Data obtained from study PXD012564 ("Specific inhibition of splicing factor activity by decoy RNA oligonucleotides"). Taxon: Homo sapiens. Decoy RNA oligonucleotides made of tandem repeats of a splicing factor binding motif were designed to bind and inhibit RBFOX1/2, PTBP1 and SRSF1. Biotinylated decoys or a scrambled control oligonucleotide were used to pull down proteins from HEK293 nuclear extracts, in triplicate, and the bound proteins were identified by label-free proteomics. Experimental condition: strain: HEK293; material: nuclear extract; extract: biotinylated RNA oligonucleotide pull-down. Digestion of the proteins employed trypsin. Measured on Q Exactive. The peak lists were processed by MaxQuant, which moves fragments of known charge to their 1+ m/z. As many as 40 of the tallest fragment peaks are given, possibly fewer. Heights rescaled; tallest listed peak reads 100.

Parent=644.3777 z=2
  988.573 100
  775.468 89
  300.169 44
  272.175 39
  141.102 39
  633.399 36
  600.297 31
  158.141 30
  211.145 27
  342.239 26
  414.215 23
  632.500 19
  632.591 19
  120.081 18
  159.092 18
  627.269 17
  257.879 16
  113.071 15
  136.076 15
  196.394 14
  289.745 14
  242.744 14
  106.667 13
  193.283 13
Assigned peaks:
633.399  y5
775.468  y7
988.573  y9
300.169  b2
414.215  b3
272.175  a2
211.145  internal PL
136.076  imm(Y)
159.092  imm(W)
Matches:
1. LWNVAAPLYLK (probable, 90%)
Modifications: none
Elemental formula: C64H98N14O14
Monoisotopic mass: 1286.7387 Da
Bonds covered: 4 of 10
Protein match: Integrator complex subunit 4 (INTS4, Q96HW7)
Protein positions: 678-688
Species: Homo sapiens
Precursor neutral mass: 1286.741 Da
Stretches of unproven order: L1-W2, P7-K11